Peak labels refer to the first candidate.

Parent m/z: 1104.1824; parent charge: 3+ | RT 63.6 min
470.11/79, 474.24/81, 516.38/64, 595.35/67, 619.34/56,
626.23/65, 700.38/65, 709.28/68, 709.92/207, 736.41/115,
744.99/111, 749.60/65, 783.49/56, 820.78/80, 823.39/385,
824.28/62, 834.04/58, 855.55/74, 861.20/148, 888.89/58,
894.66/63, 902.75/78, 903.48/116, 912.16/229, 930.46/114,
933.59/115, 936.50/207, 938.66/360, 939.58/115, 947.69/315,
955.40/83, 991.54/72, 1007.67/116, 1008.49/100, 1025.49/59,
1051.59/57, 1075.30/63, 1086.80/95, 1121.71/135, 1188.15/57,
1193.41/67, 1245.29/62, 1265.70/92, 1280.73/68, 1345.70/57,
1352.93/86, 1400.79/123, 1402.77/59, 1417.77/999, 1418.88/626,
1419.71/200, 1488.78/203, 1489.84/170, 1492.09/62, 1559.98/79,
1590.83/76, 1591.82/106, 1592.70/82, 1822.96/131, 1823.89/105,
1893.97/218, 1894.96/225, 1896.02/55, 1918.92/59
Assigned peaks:
474.24 → y4
736.41 → y6
823.39 → y7
936.50 → y8
1007.67 → y9
1121.71 → y10
1417.77 → y13
1488.78 → y14
744.99 → y14 2+
894.66 → y17 2+
1822.96 → b18
912.16 → b18 2+
1893.97 → b19
947.69 → b19 2+
1188.15 → b24 2+
1400.79 → y13-NH3
938.66 → b19-H2O 2+
1086.80 → b22-H2O 2+
1352.93 → b27-H2O 2+
933.59 → a9
824.28 → y7 isotope
1418.88 → y13 isotope
1489.84 → y14 isotope
1823.89 → b18 isotope
1894.96 → b19 isotope
ID: TPDGENLPHSAFDAADLAAPQANALSFDNQGR, fairly confident, 90%
Mods: none
Chemical formula: C141H212N42O51
Theoretical neutral mass: 3309.5287 Da
Protein: SpaA-like prealbumin fold domain-containing protein (L860_00865, A0A9X5R1J3)
Position in protein: 114-145
Species: Cutibacterium granulosum

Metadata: The sample was taken from Cutibacterium granulosum DSM 20700. The enzyme used for digestion was trypsin. Instrument used: Orbitrap Fusion Lumos. Fragmentation used: CID. Low-resolution MS/MS; allow 0.5 m/z on fragment masses.